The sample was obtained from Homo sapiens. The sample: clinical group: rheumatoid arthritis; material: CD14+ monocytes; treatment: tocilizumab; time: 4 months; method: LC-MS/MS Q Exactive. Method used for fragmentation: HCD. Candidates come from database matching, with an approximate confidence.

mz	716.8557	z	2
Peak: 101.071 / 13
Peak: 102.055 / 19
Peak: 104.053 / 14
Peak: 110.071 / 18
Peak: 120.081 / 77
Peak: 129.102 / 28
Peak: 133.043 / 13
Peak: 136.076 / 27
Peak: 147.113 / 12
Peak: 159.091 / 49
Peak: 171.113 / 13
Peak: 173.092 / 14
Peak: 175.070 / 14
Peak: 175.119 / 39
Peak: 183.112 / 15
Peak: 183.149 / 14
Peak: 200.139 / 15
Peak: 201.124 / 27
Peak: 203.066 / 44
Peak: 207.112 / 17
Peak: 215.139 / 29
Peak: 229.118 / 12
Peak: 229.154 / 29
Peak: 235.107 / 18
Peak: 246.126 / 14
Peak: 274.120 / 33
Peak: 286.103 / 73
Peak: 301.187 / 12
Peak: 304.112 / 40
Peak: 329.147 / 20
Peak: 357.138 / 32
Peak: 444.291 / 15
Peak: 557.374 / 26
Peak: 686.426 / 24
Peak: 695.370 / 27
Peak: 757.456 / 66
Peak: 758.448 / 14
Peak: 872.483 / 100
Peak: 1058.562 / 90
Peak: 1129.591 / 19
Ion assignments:
872.483 → y8
1058.562 → y9
286.103 → b3-H2O
757.456 → y7
159.091 → Imm-W
203.066 → b2
304.112 → b3
175.119 → y1
357.138 → b4-H2O
557.374 → y5
686.426 → y6
1129.591 → y10
102.055 → Imm-E
444.291 → y4
175.070 → a2
173.092 → internal TA
171.113 → internal AV
Best hit: SDTAWDAELAVVR (prob. 99%)
Mass error: -1.8 ppm
Share of listed intensity explained: 58%
Cleavages seen: 9 of 12
From protein: Tubulin-specific chaperone D (TBCD, Q9BTW9)
Taxon: Homo sapiens
Neutral mass: 1431.697 Da